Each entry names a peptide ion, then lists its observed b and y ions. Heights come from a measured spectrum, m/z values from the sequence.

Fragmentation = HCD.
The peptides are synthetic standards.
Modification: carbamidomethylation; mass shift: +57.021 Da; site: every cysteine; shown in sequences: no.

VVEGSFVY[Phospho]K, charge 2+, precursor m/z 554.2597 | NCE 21
moz=147.113 | I=3 | id=y1
moz=199.144 | I=68 | id=b2
moz=328.187 | I=13 | id=b3
moz=385.208 | I=3 | id=b4
moz=390.142 | I=8 | id=y2
moz=455.191 | I=15 | id=y7^2
moz=472.240 | I=2 | id=b5
moz=489.211 | I=6 | id=y3
moz=504.726 | I=12 | id=y8^2
moz=619.309 | I=2 | id=b6
moz=636.279 | I=9 | id=y4
moz=718.377 | I=1 | id=b7
moz=723.311 | I=9 | id=y5
moz=780.333 | I=38 | id=y6
moz=909.375 | I=100 | id=y7
moz=1008.444 | I=9 | id=y8

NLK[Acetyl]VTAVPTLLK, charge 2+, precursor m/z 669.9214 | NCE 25
moz=147.113 | I=3 | id=y1
moz=228.134 | I=12 | id=b2
moz=260.197 | I=3 | id=y2
moz=373.281 | I=1 | id=y3
moz=398.240 | I=84 | id=b3
moz=497.308 | I=28 | id=b4
moz=556.358 | I=45 | id=y10^2
moz=571.381 | I=35 | id=y5
moz=598.356 | I=6 | id=b5
moz=612.900 | I=10 | id=y11^2
moz=669.393 | I=8 | id=b6
moz=670.450 | I=22 | id=y6
moz=741.487 | I=19 | id=y7
moz=768.461 | I=9 | id=b7
moz=842.535 | I=100 | id=y8
moz=941.603 | I=99 | id=y9
moz=1111.708 | I=36 | id=y10
moz=1192.730 | I=1 | id=b11

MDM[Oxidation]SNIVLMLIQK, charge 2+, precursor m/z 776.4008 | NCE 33
moz=147.113 | I=20 | id=y1
moz=247.075 | I=25 | id=b2
moz=275.171 | I=49 | id=y2
moz=388.255 | I=47 | id=y3
moz=394.110 | I=35 | id=b3
moz=481.142 | I=9 | id=b4
moz=501.340 | I=46 | id=y4
moz=595.185 | I=15 | id=b5
moz=632.380 | I=45 | id=y5
moz=708.269 | I=19 | id=b6
moz=745.464 | I=71 | id=y6
moz=807.338 | I=7 | id=b7
moz=844.532 | I=100 | id=y7
moz=920.422 | I=7 | id=b8
moz=957.617 | I=31 | id=y8
moz=1051.462 | I=5 | id=b9
moz=1071.659 | I=21 | id=y9
moz=1158.692 | I=28 | id=y10
moz=1164.546 | I=2 | id=b10
moz=1305.727 | I=2 | id=y11
moz=1420.754 | I=3 | id=y12

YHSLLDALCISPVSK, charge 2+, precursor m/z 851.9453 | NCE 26
moz=147.113 | I=3 | id=y1
moz=234.145 | I=13 | id=y2
moz=301.130 | I=100 | id=b2
moz=388.162 | I=22 | id=b3
moz=430.266 | I=35 | id=y4
moz=501.246 | I=15 | id=b4
moz=517.298 | I=27 | id=y5
moz=614.330 | I=23 | id=b5
moz=630.382 | I=6 | id=y6
moz=637.316 | I=1 | id=b11^2
moz=729.357 | I=15 | id=b6
moz=770.414 | I=27 | id=y14^2
moz=790.413 | I=22 | id=y7
moz=800.394 | I=14 | id=b7
moz=903.497 | I=14 | id=y8
moz=913.478 | I=16 | id=b8
moz=974.534 | I=19 | id=y9
moz=1073.508 | I=6 | id=b9
moz=1089.561 | I=34 | id=y10
moz=1186.593 | I=12 | id=b10
moz=1202.645 | I=23 | id=y11
moz=1273.625 | I=14 | id=b11
moz=1315.729 | I=15 | id=y12
moz=1402.761 | I=60 | id=y13
moz=1469.746 | I=5 | id=b13
moz=1556.778 | I=1 | id=b14

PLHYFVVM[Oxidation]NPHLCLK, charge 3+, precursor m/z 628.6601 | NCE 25
moz=147.113 | I=12 | id=y1
moz=211.144 | I=7 | id=b2
moz=348.203 | I=34 | id=b3
moz=379.205 | I=5 | id=b6^2
moz=384.215 | I=20 | id=y6^2
moz=420.228 | I=7 | id=y3
moz=441.237 | I=2 | id=y7^2
moz=502.257 | I=5 | id=b8^2
moz=511.266 | I=17 | id=b4
moz=514.754 | I=15 | id=y8^2
moz=533.312 | I=5 | id=y4
moz=559.279 | I=29 | id=b9^2
moz=564.289 | I=32 | id=y9^2
moz=613.823 | I=29 | id=y10^2
moz=658.335 | I=17 | id=b5
moz=670.370 | I=5 | id=y5
moz=687.357 | I=73 | id=y11^2
moz=757.403 | I=20 | id=b6
moz=767.423 | I=39 | id=y6
moz=768.889 | I=100 | id=y12^2
moz=837.418 | I=63 | id=y13^2
moz=856.472 | I=7 | id=b7
moz=869.434 | I=15 | id=b14^2
moz=881.466 | I=15 | id=y7
moz=893.960 | I=7 | id=y14^2
moz=1028.502 | I=12 | id=y8
moz=1117.550 | I=7 | id=b9
moz=1127.570 | I=5 | id=y9

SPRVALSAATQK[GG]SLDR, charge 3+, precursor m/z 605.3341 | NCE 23
moz=175.119 | I=28 | id=y1
moz=290.146 | I=25 | id=y2
moz=356.211 | I=5 | id=b7^2
moz=366.704 | I=15 | id=y5^2
moz=391.730 | I=30 | id=b8^2
moz=403.230 | I=18 | id=y3
moz=427.248 | I=41 | id=b9^2
moz=430.733 | I=27 | id=y6^2
moz=477.772 | I=32 | id=b10^2
moz=481.257 | I=84 | id=y7^2
moz=490.262 | I=100 | id=y4
moz=511.299 | I=6 | id=b5
moz=516.775 | I=26 | id=y8^2
moz=541.801 | I=12 | id=b11^2
moz=552.294 | I=14 | id=y9^2
moz=595.810 | I=12 | id=y10^2
moz=624.383 | I=20 | id=b6
moz=662.870 | I=69 | id=b12^2
moz=706.386 | I=11 | id=b13^2
moz=711.415 | I=20 | id=b7
moz=732.400 | I=79 | id=y5
moz=762.928 | I=16 | id=b14^2
moz=782.452 | I=47 | id=b8
moz=820.442 | I=36 | id=b15^2
moz=853.489 | I=69 | id=b9
moz=860.458 | I=46 | id=y6
moz=954.537 | I=19 | id=b10
moz=961.506 | I=38 | id=y7
moz=1032.543 | I=12 | id=y8
moz=1082.595 | I=13 | id=b11